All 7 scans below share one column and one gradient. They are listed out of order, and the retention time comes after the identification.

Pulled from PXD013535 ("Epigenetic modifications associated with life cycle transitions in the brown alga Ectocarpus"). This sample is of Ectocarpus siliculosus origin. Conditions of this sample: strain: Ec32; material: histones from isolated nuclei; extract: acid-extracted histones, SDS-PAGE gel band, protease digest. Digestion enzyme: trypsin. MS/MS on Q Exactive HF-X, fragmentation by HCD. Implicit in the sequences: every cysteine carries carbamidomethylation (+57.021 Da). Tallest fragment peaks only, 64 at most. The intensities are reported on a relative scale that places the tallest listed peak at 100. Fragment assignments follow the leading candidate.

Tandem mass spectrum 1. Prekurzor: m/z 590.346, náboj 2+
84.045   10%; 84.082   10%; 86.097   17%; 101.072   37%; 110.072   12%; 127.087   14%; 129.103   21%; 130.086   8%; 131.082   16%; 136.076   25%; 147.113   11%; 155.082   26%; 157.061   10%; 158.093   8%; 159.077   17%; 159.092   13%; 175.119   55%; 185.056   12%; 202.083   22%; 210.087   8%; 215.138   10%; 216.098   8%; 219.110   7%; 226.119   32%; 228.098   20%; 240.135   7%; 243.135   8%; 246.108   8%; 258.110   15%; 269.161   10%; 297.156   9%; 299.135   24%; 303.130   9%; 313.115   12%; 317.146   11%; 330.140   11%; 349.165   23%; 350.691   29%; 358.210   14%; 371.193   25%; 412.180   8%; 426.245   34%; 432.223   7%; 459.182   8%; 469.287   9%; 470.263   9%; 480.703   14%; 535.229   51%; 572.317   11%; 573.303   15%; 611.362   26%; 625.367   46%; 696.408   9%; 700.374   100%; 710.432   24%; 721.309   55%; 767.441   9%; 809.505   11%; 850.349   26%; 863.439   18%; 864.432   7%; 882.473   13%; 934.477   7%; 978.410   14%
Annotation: 84.05 is imm E-18, 84.08 is imm K-17, 86.10 is imm L/I, 101.07 is imm Q, 158.09 is y1-17, 175.12 is y1, 215.14 is a2, 243.14 is b2, 269.16 is y5-17(2+), 371.19 is b3, 426.25 is y4, 469.29 is y9(2+), 470.26 is b4, 611.36 is y6, 710.43 is y7, 809.51 is y8
Suggested sequence: IEQVVGKPPGR
Conf.: confident
Not ruled out: none found
Probable second peptide in the scan: GPAADAAPPAAAAK [z=2] - 147.11 is y1, 155.08 is b2, 226.12 is b3, 297.16 is b4, 625.37 is y7, 696.41 is y8, 767.44 is y9, 882.47 is y10
RT: 27.7 min

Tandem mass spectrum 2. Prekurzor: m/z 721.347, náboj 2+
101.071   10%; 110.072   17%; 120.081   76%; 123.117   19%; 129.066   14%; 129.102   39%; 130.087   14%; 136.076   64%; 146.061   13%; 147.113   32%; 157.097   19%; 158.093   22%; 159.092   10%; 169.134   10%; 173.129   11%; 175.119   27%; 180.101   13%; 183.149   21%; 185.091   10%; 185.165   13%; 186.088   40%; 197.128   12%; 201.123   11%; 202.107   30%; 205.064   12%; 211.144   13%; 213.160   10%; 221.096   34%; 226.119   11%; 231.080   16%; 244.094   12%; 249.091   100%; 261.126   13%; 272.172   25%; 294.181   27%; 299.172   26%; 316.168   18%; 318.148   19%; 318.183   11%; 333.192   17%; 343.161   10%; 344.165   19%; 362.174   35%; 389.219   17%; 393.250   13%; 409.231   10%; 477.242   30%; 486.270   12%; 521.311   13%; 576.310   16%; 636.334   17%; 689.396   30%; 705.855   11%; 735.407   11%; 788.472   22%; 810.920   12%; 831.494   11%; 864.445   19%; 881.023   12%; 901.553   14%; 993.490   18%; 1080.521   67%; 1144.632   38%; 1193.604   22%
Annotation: 101.07 is imm Q, 120.08 is imm F, 129.10 is y1-18, 130.09 is y1-17, 147.11 is y1, 185.09 is b2-64, 221.10 is a2, 231.08 is b2-18, 249.09 is b2, 294.18 is y2, 343.16 is int(VDQ), 344.17 is b3-18, 362.17 is b3, 393.25 is y3, 521.31 is y4, 636.33 is y5, 735.41 is y6, 864.45 is y7, 993.49 is y8, 1080.52 is y9, 1193.60 is y10
Suggested sequence: M(+15.99)TISEEVDQVFK
Conf.: confident
Not ruled out: none found
Probable second peptide in the scan: NAINELVLVGGSTR [z=2] - 175.12 is y1, 186.09 is b2, 299.17 is b3, 477.24 is y5, 576.31 is y6, 689.40 is y7, 901.55 is y9, 1144.63 is y11
RT: 66.5 min

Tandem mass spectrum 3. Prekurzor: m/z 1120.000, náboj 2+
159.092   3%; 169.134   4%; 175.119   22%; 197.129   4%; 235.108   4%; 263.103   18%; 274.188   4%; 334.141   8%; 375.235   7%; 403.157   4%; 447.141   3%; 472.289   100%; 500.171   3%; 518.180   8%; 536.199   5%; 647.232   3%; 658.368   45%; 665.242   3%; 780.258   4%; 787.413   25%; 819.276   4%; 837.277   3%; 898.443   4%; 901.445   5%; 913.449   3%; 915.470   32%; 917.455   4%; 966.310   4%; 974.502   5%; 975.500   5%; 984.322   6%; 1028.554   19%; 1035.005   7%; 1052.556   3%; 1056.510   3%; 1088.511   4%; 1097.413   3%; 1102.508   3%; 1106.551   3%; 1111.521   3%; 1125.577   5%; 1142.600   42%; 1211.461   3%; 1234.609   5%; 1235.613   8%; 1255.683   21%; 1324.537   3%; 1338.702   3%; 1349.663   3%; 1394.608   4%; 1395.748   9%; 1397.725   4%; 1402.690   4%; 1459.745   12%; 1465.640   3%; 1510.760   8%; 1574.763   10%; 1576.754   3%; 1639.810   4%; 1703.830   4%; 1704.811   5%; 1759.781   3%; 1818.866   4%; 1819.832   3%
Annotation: 159.09 is imm W, 175.12 is y1, 235.11 is a2, 263.10 is b2, 274.19 is y2, 334.14 is b3, 375.24 is y3, 403.16 is b4-18, 472.29 is y4, 536.20 is b5, 647.23 is b6-18, 658.37 is y5, 665.24 is b6, 787.41 is y6, 819.28 is b8-18, 898.44 is y7-17, 915.47 is y7, 966.31 is b9-18, 984.32 is b9, 1028.55 is y8, 1097.41 is b10, 1125.58 is y9-17, 1142.60 is y9, 1211.46 is b11, 1255.68 is y10, 1324.54 is b12, 1395.75 is y12-64, 1459.75 is y12, 1510.76 is y13-64, 1574.76 is y13, 1639.81 is y14-64
Suggested sequence: FDASDEDGM(+15.99)INLQEWPTVR
Conf.: confident
Not ruled out: none found
RT: 79.3 min

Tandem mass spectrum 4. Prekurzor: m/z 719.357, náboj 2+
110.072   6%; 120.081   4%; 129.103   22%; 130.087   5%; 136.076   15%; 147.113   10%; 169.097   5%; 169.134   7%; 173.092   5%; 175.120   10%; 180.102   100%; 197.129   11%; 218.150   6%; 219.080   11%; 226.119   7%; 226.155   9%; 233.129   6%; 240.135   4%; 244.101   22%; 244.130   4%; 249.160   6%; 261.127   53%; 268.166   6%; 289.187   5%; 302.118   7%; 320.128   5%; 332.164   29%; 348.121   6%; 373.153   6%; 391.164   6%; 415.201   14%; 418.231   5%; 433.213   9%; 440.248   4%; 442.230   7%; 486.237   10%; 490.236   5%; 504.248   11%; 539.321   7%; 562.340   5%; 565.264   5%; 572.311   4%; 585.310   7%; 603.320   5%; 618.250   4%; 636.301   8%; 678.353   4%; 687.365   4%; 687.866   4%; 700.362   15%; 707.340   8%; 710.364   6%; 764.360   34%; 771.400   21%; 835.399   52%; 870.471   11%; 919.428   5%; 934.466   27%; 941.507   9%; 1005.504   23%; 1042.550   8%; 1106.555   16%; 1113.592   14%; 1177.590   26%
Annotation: 129.10 is y1-18, 130.09 is y1-17, 147.11 is y1, 173.09 is int(AT), 197.13 is b2-64, 218.15 is y2, 219.08 is int(M(+15.99)A), 226.12 is int(ATA-18), 233.13 is a2, 244.13 is int(ATA), 261.13 is b2, 268.17 is b3-64, 289.19 is y3, 302.12 is int(M(+15.99)AT-18), 320.13 is int(M(+15.99)AT), 332.16 is b3, 348.12 is int(AM(+15.99)E), 391.16 is int(M(+15.99)ATA), 415.20 is b4-18, 418.23 is y4, 433.21 is b4, 440.25 is b5-64, 486.24 is b5-18, 504.25 is b5, 539.32 is b6-64, 565.26 is y5, 585.31 is b6-18, 603.32 is b6, 636.30 is y6, 700.36 is y8-64, 707.34 is y7, 764.36 is y8, 771.40 is y9-64, 835.40 is y9, 870.47 is y10-64, 934.47 is y10, 941.51 is y11-64, 1005.50 is y11, 1042.55 is y12-64, 1106.56 is y12, 1113.59 is y13-64, 1177.59 is y13
Suggested sequence: LM(+15.99)ATAVAGAAM(+15.99)EAAK
Conf.: confident
Not ruled out: none found
RT: 43.8 min

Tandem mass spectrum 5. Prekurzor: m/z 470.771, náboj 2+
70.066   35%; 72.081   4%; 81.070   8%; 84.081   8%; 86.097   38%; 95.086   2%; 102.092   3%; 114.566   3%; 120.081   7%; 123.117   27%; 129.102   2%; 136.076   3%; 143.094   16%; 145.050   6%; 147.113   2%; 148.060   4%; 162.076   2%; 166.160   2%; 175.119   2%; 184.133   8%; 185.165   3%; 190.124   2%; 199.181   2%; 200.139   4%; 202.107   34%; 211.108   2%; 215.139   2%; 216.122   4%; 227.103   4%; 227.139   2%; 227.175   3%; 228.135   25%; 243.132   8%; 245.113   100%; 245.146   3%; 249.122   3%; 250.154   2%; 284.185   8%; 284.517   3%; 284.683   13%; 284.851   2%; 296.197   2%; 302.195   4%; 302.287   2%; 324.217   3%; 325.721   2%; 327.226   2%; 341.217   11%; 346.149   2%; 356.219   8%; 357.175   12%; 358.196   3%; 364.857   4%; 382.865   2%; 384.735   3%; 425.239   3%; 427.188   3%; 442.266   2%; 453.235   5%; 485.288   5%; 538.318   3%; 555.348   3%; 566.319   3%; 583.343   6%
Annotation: 70.07 is imm P, 86.10 is imm L/I, 148.06 is y1, 199.18 is int(IL-28), 200.14 is a2, 211.11 is b2-17, 215.14 is int(LE-28), 227.10 is y2-18, 227.18 is int(IL), 228.14 is b2, 243.13 is int(LE), 245.11 is y2, 341.22 is b3, 356.22 is int(LEI), 357.18 is int(NLE), 358.20 is y3, 453.24 is b4-17, 555.35 is a5, 566.32 is b5-17, 583.34 is b5
Suggested sequence: INLEILPE
Conf.: fairly confident
Not ruled out: none found
RT: 84.8 min

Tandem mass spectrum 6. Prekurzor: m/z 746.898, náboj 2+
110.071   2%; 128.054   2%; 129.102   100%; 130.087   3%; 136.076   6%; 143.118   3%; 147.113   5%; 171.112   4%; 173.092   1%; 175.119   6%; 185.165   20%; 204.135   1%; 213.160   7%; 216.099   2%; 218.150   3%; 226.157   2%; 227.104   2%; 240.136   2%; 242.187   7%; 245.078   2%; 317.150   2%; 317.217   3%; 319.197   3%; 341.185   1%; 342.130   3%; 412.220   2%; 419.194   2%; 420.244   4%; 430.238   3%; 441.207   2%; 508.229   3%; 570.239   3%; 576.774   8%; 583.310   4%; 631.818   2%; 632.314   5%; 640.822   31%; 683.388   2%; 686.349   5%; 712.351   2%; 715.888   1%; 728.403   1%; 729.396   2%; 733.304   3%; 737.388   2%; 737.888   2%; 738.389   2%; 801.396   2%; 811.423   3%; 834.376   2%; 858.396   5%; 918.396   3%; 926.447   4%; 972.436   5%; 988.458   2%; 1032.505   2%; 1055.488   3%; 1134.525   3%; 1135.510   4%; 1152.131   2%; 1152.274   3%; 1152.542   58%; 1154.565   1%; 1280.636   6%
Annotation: 129.10 is y1-18, 130.09 is y1-17, 136.08 is imm Y, 147.11 is y1, 173.09 is int(TA), 185.17 is a2, 213.16 is b2, 218.15 is y2, 226.16 is int(KP), 227.10 is int(PE), 242.19 is int(IK), 245.08 is int(ED), 319.20 is y3, 342.13 is int(PED), 420.24 is y4, 570.24 is int(PEDVE), 576.77 is y10(2+), 583.31 is y5, 631.82 is y11-18(2+), 632.31 is y11-17(2+), 640.82 is y11(2+), 712.35 is y6, 733.30 is int(PEDVEY), 737.89 is precursor-18(2+), 738.39 is precursor-17(2+), 811.42 is y7, 926.45 is y8, 1055.49 is y9, 1134.53 is y10-18, 1135.51 is y10-17, 1152.54 is y10, 1280.64 is y11
Suggested sequence: VIKPEDVEYTTAK
Conf.: confident
Not ruled out: none found
RT: 37.7 min

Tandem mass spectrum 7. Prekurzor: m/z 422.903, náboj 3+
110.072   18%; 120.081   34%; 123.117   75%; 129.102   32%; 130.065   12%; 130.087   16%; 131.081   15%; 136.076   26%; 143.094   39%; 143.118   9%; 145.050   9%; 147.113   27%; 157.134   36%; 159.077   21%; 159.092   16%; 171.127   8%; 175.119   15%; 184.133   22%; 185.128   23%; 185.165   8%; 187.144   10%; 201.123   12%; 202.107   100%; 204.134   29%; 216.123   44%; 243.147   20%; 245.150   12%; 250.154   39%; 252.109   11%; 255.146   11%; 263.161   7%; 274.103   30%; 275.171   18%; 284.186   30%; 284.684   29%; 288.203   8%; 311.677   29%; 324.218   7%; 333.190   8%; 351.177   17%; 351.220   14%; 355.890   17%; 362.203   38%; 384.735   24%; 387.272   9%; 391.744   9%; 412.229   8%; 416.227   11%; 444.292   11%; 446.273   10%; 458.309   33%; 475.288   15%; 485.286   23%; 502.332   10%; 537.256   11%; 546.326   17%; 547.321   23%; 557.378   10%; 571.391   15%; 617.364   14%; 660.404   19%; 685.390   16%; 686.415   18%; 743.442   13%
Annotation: 110.07 is imm H, 129.10 is y1-18, 130.09 is y1-17, 147.11 is y1, 159.09 is imm W, 204.13 is y2, 275.17 is y3, 351.18 is b3, 362.20 is y4, 475.29 is y5, 537.26 is b4, 546.33 is y6, 617.36 is y7
Suggested sequence: VNHWIAALSAGK
Conf.: confident
Not ruled out: none found
RT: 48.4 min